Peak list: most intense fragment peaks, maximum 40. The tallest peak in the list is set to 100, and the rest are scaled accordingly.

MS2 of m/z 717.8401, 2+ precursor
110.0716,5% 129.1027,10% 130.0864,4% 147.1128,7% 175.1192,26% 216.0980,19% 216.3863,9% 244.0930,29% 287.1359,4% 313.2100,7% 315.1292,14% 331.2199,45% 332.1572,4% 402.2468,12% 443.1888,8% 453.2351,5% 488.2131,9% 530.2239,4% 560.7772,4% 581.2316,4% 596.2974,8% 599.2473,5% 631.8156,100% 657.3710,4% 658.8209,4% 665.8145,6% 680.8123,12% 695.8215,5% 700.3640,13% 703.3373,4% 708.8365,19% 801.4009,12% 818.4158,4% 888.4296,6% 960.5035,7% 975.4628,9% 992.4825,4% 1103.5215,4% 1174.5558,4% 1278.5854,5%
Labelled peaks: 175.12 [y1], 216.10 [a2], 244.09 [b2], 287.14 [a3], 313.21 [y2-H2O], 315.13 [b3], 331.22 [y2], 443.19 [b4], 453.24 [y8²⁺], 488.21 [int. PAFGD], 530.22 [b5], 560.78 [y10²⁺], 596.30 [y11²⁺], 599.25 [b6-H2O], 631.82 [y12²⁺], 708.84 [parent-H2O²⁺], 801.40 [y7-NH3], 888.43 [y8-NH3], 975.46 [y9-NH3], 992.48 [y9], 1103.52 [y10-NH3], 1174.56 [y11-NH3]
Rank 1: [+57.0215]-DAAQSSPAFGDRR
Estimated probability: 0.65
Next best: D[+57.0215]AAQSSPAFGDRR (prob. 0.20)
Source protein: Delta-aminolevulinic acid dehydratase (Alad, P10518)
Taxon: Mus musculus
Precursor neutral mass: 1433.666 Da

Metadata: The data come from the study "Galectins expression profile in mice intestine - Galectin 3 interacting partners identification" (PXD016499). Source organism: Mus musculus. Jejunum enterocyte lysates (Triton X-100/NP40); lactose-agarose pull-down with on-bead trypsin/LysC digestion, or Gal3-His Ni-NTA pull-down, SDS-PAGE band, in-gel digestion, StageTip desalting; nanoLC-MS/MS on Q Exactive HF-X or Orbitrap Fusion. Recorded for this sample: strain: C57BL/6; material: jejunum enterocytes. Proteins were digested with trypsin. Fragmentation by HCD.